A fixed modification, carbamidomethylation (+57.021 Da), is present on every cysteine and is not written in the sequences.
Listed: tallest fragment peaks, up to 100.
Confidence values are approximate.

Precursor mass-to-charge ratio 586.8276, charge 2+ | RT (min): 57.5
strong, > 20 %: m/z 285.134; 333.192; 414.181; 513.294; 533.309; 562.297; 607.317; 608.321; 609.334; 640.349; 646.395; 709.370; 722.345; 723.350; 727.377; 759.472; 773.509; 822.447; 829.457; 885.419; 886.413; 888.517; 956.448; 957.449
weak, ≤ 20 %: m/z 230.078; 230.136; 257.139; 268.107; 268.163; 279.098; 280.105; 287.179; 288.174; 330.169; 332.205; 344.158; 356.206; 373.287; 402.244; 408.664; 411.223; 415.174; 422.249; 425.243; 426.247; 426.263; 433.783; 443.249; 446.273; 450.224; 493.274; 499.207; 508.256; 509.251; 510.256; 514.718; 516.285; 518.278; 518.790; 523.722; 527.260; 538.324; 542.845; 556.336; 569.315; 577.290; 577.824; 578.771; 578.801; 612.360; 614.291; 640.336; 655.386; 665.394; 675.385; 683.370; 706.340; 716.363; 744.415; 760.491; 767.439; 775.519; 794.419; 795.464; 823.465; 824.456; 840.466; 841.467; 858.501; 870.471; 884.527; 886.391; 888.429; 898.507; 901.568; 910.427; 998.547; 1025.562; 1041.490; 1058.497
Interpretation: FHELLSIWK - very high
Mods: none
Molecular formula: C58H85N13O13
Precursor error: +1.4 ppm
Share of listed intensity explained: 38%
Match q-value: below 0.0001
Observed mass: 1171.641 Da
Peak annotations: y2 +WK 333.19, y3 +I 446.27, y4 +S 533.31, y5 +L 646.40, y6 +L 759.47, y7 +E 888.52, y8 +H 1025.56, y8++ 513.29, b2 +FH 285.13, b3 +E 414.18, b4 +L 527.26, b5 +L 640.35, b6 +S 727.38, b7 +I 840.47, y4-NH3 516.29, b4-H2O 509.25, b6-H2O 709.37, b7-H2O 822.45, a2 257.14, p-H2O++ 577.82, internal-ELLS 443.25, internal-HELL 493.27

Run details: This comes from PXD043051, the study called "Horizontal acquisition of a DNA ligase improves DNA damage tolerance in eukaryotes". The sample was taken from Adineta vaga. Experimental condition: material: whole animal soluble protein extract. Proteolysis: trypsin. The data come from timsTOF Pro.